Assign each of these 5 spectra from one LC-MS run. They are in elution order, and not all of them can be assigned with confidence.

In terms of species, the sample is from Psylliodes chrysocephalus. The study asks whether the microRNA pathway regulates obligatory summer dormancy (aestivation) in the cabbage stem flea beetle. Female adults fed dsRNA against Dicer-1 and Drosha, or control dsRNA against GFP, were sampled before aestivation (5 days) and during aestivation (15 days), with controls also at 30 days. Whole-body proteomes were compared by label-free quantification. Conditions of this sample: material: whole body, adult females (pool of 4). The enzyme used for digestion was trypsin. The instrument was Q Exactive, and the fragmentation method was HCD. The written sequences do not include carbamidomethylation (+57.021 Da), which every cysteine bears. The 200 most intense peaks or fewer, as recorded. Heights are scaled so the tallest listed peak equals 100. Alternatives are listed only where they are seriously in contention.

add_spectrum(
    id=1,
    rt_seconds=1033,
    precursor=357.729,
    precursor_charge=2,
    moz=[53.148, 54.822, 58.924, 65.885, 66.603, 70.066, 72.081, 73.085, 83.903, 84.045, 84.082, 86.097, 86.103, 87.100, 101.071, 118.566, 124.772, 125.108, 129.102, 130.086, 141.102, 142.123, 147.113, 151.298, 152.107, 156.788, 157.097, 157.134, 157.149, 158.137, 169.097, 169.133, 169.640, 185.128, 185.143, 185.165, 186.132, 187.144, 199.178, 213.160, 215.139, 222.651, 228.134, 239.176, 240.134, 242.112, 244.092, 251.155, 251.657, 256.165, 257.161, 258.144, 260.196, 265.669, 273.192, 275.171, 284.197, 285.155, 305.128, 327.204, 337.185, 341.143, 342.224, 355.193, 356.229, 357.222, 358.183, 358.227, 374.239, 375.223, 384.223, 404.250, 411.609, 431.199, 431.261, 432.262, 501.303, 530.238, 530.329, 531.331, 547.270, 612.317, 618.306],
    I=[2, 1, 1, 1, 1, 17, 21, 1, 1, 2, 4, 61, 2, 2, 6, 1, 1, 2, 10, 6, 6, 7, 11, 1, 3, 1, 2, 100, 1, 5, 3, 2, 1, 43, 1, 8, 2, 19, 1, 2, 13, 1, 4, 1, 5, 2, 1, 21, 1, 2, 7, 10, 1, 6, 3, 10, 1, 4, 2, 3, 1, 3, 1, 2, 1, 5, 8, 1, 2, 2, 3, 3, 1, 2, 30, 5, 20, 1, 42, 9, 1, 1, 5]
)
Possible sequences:
1) ALVGVQK [75%]
Explained peaks: V immonium 72.081 | V immonium M+1 73.085 | Q-NH3 immonium 84.045 | K-NH3 immonium 84.082 | L/I immonium 86.097 | L/I immonium M+1 87.100 | Q immonium 101.071 | y1-H2O 129.102 | y1-NH3 130.086 | y1 147.113 | int. VG 157.097 | a2 157.134 | a2 M+1 158.137 | b2 185.128 | int. LV-CO 185.165 | b2 M+1 186.132 | int. LV 213.160 | int. VQ 228.134 | int. VGV 256.165 | y2-H2O 257.161 | y2-NH3 258.144 | y5++ 265.669 | y2 275.171 | b3 284.197 | int. GVQ 285.155 | y3-H2O 356.229 | y3 374.239 | int. VGVQ 384.223 | y4 431.261 | y4 M+1 432.262 | y5 530.329 | y5 M+1 531.331

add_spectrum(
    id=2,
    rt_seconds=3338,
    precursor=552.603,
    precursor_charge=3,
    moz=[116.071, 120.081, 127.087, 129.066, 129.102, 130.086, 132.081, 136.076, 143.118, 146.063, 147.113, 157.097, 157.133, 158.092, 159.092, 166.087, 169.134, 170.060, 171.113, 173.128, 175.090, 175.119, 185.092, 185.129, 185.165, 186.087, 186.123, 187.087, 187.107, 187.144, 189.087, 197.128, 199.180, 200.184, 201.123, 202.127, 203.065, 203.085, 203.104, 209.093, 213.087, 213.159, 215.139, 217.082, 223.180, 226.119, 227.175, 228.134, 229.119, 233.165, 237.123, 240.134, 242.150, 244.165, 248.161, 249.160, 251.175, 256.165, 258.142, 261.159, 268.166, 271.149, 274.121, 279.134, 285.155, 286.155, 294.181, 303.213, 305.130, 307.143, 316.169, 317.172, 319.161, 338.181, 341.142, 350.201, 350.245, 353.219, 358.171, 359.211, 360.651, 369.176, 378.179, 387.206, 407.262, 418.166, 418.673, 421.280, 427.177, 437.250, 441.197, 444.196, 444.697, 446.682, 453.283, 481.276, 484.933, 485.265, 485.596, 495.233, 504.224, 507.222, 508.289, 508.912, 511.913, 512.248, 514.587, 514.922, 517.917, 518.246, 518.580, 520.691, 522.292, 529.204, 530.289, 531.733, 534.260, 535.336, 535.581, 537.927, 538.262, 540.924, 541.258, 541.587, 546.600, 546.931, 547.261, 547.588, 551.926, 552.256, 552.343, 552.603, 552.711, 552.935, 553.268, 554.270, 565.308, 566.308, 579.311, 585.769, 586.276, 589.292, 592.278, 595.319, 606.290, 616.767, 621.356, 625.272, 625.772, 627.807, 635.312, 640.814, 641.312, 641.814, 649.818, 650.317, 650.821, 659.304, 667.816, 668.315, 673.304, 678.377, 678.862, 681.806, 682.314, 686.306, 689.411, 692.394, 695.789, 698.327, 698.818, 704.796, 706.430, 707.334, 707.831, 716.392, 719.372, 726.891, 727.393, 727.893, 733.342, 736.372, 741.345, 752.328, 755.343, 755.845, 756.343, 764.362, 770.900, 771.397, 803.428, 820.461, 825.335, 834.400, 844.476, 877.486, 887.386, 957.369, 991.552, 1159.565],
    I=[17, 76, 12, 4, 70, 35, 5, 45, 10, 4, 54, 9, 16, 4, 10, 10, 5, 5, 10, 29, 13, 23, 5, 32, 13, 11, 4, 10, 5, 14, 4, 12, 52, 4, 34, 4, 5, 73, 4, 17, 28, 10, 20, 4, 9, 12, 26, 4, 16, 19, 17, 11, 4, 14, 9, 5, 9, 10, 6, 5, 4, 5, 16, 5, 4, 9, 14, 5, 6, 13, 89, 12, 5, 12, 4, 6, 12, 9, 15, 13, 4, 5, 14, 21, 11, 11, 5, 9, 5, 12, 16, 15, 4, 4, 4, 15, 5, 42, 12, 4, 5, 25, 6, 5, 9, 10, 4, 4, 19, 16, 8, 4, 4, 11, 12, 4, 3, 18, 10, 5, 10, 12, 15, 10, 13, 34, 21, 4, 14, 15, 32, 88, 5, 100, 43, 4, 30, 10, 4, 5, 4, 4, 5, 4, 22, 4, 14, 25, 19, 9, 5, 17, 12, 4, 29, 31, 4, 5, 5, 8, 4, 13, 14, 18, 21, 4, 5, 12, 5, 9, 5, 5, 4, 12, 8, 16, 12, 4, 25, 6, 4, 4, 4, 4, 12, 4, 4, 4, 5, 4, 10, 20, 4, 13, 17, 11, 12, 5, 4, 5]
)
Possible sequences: no reliable match

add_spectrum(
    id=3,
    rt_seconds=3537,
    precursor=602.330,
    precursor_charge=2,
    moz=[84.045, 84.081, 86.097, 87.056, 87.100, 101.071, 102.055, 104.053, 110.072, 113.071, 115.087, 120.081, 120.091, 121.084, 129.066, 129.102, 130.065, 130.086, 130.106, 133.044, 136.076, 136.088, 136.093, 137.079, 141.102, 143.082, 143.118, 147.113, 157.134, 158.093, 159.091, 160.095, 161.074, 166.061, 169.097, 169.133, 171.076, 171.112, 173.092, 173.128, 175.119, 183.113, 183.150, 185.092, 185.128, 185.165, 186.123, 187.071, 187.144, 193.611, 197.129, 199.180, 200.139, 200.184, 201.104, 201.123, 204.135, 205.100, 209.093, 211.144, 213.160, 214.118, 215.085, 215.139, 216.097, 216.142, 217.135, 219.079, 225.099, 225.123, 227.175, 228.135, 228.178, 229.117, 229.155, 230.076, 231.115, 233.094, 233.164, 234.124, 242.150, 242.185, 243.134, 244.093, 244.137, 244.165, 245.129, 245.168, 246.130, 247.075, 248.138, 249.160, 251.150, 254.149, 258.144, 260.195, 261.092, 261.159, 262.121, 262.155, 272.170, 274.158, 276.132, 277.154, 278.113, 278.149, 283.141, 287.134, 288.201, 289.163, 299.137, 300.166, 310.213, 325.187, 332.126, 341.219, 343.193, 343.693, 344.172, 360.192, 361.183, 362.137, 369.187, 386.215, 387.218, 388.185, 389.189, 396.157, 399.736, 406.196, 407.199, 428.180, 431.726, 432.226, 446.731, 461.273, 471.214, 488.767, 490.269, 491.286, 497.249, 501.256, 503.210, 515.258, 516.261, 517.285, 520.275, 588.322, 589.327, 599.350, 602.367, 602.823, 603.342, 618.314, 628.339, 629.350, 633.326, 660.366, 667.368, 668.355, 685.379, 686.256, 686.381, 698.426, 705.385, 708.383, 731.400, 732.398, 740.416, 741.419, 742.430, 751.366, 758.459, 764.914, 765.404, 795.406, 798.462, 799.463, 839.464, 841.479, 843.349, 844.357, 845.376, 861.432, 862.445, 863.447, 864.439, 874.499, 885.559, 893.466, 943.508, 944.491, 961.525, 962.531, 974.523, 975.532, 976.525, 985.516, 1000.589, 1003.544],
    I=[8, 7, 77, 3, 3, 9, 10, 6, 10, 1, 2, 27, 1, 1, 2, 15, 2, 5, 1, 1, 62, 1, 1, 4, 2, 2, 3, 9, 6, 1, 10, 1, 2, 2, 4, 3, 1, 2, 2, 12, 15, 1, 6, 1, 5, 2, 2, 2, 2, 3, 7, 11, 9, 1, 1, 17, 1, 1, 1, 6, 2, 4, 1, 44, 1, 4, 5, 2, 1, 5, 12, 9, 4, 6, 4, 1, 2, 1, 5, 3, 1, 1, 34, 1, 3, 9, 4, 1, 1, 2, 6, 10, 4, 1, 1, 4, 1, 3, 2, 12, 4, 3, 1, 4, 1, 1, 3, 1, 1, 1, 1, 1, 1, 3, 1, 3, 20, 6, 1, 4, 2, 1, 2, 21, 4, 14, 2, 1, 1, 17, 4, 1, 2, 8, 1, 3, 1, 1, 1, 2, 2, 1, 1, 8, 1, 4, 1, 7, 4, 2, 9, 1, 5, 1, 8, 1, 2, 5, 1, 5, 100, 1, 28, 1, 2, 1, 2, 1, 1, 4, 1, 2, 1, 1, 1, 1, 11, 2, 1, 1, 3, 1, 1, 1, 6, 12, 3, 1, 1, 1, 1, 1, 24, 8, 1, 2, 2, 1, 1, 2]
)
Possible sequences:
1) EIYLPAGVWR [90%]
Monoisotopic mass: 1202.6448 Da
Explained peaks: E-H2O immonium 84.045 | L/I immonium 86.097 | L/I immonium M+1 87.100 | int. AG-CO 101.071 | a1 102.055 | int. AG 129.066 | Y immonium 136.076 | Y immonium M+1 137.079 | int. PA-CO 141.102 | y1-NH3 158.093 | W immonium 159.091 | W immonium M+1 160.095 | int. PA 169.097 | y1 175.119 | int. LP-CO 183.150 | int. LP 211.144 | a2 215.139 | a2 M+1 216.142 | b2-H2O 225.123 | int. AGV 228.135 | b2 243.134 | b2 M+1 244.137 | int. IY-CO 249.160 | int. IY 277.154 | int. PAGV 325.187 | y6++ 343.193 | y6++ M+1 343.693 | y2-NH3 344.172 | b3-H2O 388.185 | b3-H2O M+1 389.189 | y7++ 399.736 | b3 406.196 | b3 M+1 407.199 | y4 517.285 | y5 588.322 | y5 M+1 589.327 | y6-NH3 668.355 | y6 685.379 | y6 M+1 686.381 | y7 798.462 | y7 M+1 799.463 | y8-NH3 944.491 | y8 961.525 | y8 M+1 962.531

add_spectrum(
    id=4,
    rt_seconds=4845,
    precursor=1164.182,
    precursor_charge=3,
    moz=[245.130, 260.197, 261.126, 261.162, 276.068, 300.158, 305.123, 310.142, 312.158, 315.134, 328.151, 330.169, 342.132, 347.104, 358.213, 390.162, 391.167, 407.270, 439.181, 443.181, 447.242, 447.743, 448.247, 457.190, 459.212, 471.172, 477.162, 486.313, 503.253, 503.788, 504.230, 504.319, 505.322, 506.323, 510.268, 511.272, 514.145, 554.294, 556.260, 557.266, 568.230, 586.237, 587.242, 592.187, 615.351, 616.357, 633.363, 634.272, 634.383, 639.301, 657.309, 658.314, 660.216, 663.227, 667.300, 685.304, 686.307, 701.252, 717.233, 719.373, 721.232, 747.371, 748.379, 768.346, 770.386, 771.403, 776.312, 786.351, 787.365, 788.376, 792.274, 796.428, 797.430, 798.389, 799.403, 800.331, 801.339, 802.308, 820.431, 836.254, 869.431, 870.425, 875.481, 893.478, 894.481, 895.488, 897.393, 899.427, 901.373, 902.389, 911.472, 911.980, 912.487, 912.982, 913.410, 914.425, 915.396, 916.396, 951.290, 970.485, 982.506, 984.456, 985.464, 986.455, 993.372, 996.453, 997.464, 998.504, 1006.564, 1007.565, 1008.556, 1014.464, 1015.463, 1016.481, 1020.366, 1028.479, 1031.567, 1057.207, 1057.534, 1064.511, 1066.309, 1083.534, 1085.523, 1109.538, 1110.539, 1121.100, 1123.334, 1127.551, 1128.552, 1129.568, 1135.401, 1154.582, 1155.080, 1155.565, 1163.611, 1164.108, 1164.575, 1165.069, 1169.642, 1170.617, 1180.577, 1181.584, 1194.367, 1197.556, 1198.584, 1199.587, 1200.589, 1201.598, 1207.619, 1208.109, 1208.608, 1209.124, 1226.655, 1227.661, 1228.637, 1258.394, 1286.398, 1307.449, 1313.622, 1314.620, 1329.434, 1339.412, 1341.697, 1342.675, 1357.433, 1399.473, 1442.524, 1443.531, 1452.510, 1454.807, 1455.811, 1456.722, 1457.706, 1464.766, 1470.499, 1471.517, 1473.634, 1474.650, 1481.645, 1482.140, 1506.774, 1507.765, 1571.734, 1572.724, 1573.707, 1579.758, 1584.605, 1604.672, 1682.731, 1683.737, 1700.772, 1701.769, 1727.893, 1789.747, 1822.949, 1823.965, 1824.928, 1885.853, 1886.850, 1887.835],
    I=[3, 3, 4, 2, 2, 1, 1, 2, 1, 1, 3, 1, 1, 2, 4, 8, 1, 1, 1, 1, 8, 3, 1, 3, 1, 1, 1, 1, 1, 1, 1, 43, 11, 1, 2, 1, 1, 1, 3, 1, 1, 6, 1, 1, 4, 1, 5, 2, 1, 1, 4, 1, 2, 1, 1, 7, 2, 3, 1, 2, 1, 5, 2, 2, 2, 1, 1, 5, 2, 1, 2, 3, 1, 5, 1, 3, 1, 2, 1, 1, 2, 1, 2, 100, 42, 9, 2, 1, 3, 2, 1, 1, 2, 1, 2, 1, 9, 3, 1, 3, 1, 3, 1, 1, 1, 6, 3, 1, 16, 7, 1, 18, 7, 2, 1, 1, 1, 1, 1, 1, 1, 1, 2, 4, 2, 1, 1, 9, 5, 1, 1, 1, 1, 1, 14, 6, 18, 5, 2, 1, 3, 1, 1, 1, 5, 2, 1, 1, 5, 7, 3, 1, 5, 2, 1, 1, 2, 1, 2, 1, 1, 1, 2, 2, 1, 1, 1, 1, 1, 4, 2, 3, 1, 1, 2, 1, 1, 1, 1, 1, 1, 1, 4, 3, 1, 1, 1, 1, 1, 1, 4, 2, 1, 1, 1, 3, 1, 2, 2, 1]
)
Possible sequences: unassigned

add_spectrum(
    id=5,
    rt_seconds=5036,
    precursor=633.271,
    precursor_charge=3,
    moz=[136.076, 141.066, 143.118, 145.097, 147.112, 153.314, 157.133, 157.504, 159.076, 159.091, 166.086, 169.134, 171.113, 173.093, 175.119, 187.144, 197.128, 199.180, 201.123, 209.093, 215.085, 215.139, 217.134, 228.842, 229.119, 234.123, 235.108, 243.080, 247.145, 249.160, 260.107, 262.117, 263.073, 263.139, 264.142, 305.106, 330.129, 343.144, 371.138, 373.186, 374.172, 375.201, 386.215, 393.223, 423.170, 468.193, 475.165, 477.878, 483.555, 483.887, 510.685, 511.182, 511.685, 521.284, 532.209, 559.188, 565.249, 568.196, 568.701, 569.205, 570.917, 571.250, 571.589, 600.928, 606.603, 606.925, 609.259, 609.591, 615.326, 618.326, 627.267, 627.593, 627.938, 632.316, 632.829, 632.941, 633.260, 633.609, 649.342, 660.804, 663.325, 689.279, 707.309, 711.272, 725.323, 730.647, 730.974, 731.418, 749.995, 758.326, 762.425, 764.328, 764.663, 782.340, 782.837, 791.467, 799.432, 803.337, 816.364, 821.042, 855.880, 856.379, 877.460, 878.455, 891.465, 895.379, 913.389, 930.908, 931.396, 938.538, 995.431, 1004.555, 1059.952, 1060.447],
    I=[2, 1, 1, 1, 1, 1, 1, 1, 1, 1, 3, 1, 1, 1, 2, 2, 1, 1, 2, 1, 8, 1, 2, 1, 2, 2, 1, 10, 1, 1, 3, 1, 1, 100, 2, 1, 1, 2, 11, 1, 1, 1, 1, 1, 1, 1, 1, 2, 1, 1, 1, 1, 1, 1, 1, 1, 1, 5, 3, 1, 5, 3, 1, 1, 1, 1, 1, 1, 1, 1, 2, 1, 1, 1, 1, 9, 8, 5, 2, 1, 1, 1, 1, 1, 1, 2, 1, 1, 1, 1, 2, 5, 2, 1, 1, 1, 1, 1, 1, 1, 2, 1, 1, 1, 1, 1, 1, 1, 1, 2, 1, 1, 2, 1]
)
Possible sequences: not identified